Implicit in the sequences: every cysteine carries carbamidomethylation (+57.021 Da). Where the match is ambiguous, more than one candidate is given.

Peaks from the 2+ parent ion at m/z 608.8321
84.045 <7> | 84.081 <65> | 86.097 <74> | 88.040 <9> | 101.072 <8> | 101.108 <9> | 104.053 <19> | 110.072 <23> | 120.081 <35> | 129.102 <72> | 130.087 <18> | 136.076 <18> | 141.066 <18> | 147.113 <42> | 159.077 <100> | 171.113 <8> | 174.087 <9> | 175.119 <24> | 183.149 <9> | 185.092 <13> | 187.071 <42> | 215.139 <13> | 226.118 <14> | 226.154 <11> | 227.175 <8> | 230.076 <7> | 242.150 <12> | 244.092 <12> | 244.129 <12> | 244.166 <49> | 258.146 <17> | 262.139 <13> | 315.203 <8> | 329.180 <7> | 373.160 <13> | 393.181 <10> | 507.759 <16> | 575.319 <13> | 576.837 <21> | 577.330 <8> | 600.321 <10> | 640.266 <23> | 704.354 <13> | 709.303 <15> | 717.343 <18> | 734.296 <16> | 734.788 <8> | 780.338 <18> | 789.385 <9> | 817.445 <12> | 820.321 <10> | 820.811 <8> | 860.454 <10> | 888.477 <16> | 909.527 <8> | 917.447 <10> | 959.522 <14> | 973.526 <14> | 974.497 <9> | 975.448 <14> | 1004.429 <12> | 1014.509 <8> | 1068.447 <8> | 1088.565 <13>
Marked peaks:
immonium K-NH3 84.081
immonium L/I 86.097
immonium D 88.040
a1 101.108
immonium M 104.053
y1-H2O 129.102
y1-NH3 130.087
y1 147.113
b2-H2O 226.118
y2-H2O 226.154
b2 244.129
y2 244.166
y3 315.203
y5 575.319
parent-CH4SO(2+) 576.837
parent-NH3(2+) 600.321
b7 789.385
y8 860.454
y10 1088.565
Shortlist:
#1 KDIDVAM[+15.9949]IAPK | 0.99
Modified residues: oxidation on M7 | Chemical formula: C53H93N13O17S | Calculated mass: 1215.6533 Da | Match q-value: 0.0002 | Residues whose order the peaks leave open: D4-A6

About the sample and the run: The origin of the sample is Methylocystis hydrogenophila. Sample details: strain: SC2; material: cells. Protease for the digest: trypsin. Instrument of acquisition: Q Exactive.